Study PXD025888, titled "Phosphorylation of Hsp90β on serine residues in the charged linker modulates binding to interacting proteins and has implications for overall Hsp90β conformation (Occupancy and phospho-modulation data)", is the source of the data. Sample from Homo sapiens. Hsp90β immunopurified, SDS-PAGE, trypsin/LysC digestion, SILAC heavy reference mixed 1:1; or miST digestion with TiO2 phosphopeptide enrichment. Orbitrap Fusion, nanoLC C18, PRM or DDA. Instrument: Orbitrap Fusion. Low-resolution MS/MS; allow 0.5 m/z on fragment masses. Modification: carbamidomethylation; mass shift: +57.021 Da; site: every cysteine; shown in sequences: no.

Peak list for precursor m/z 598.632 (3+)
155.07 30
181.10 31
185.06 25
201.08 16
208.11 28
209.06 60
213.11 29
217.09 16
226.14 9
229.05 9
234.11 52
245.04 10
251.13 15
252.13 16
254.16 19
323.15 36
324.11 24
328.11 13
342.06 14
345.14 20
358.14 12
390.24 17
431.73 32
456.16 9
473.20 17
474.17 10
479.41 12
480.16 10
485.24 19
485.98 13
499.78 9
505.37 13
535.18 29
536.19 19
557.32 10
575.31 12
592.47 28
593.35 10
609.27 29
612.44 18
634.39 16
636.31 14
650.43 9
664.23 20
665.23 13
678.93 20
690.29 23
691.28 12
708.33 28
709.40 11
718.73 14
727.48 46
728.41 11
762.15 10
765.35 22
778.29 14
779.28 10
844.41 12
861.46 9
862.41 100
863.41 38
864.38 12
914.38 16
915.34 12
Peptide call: QPDPDENK[Label:13C(6)15N(2)]PMEDK[Label:13C(6)15N(2)]VK[Label:13C(6)15N(2)]
Est. probability: 0.99
Mods: a heavy SILAC label on K8, a heavy SILAC label on K13 and a heavy SILAC label on K15
Share of listed intensity explained: 42%
Cleavages seen: 11 of 14
From protein: Calpastatin (CAST, P20810)
Position in protein: 582-596
Residues the ladder does not order: Q1-P2, D5-N7
Interpreted peaks:
| m/z | ion |
|---|---|
| 155.07 | y1 |
| 254.16 | y2 |
| 390.24 | y3 |
| 505.37 | y4 |
| 634.39 | y5 |
| 765.35 | y6 |
| 862.41 | y7 |
| 431.73 | y7^2 |
| 499.78 | y8^2 |
| 678.93 | y11^2 |
| 727.48 | y12^2 |
| 226.14 | b2 |
| 208.11 | b2-H2O |
| 209.06 | b2-NH3 |
| 323.15 | b3-H2O |
| 535.18 | b5-H2O |
| 664.23 | b6-H2O |
| 863.41 | y7 M+1 |